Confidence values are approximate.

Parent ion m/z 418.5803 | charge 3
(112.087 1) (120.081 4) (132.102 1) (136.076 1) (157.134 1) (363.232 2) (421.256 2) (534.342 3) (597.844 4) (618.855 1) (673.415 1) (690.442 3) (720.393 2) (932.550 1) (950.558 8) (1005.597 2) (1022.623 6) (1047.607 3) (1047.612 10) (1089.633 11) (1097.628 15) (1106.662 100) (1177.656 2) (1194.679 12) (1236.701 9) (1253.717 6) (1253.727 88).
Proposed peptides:
1. RPYFRIVRF	90%
Mods: none; Molecular formula: C61H92N18O11; Explained intensity: 41%; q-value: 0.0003; Species: Homo sapiens; Residues the ladder does not order: P2-F4, R8-F9
Fragment matches:
(112.087 1)(R-NH3 immonium) (120.081 4)(F immonium) (132.102 1)(unassigned) (136.076 1)(Y immonium) (157.134 1)(unassigned) (363.232 2)(unassigned) (421.256 2)(y_3) (534.342 3)(y_4) (597.844 4)(unassigned) (618.855 1)(unassigned) (673.415 1)(y_5-NH3) (690.442 3)(y_5) (720.393 2)(b_5) (932.550 1)(b_7) (950.558 8)(unassigned) (1005.597 2)(unassigned) (1022.623 6)(unassigned) (1047.607 3)(unassigned) (1047.612 10)(unassigned) (1089.633 11)(unassigned) (1097.628 15)(y_8) (1106.662 100)(unassigned) (1177.656 2)(unassigned) (1194.679 12)(unassigned) (1236.701 9)(unassigned) (1253.717 6)(unassigned) (1253.727 88)(parent).

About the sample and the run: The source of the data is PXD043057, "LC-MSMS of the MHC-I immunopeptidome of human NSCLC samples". The specimen is from Homo sapiens. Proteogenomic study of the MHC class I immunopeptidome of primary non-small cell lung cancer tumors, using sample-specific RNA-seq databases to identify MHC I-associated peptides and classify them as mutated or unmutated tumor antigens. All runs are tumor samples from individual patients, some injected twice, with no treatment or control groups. Sample conditions: material: lung tumor tissue; clinical group: non-small cell lung carcinoma; extract: MHC class I immunoprecipitation (W6/32), eluted peptides. The peptides went into the measurement without being digested by a protease. Mass spectrometer used: orbitrap.